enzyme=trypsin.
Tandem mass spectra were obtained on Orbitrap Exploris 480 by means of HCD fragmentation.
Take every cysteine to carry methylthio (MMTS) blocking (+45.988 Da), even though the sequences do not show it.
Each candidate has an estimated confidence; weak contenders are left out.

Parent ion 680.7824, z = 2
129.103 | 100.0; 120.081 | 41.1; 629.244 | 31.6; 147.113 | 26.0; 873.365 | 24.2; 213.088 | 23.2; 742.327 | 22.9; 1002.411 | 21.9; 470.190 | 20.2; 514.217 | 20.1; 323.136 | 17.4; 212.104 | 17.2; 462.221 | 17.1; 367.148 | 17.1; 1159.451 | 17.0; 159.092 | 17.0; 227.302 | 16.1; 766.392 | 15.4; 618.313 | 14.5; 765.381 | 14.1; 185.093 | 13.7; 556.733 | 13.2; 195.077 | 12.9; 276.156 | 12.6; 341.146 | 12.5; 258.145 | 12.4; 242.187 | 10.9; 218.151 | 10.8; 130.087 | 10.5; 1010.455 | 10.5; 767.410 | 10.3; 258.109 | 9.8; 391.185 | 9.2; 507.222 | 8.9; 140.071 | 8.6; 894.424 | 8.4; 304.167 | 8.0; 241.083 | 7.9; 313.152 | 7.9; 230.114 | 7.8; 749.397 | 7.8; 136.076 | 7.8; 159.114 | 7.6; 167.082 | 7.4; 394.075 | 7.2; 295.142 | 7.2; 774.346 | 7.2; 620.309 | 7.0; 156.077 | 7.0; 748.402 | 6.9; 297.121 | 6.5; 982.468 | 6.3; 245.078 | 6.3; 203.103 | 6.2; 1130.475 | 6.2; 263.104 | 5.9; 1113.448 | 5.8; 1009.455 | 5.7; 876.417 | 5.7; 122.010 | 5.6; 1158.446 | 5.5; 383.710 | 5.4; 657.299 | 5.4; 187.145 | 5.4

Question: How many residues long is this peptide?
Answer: It has 11 residues.

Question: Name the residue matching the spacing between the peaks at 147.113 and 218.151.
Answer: Gap 71.038: alanine (A), residue mass 71.037.

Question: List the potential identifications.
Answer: ETQEMLDFCAK, probability 0.99

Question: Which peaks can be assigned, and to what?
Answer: Imm-F (120.081), y1-H2O (129.103), y1-NH3 (130.087), y1 (147.113), a2 (203.103), b2-H2O (213.088), y2 (218.151), b3-H2O (341.146), y3 (367.148), b4-H2O (470.190), y4 (514.217), y9-H2O 2+ (556.733), y5 (629.244), y6 (742.327), y7 (873.365), y8 (1002.411), y9-NH3 (1113.448), y9 (1130.475)

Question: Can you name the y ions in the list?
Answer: y1, y2, y3, y4, y5, y6, y7, y8 and y9.

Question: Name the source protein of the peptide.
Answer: Probable cinnamyl alcohol dehydrogenase 9 (CAD9, P42734), residues 308 to 318.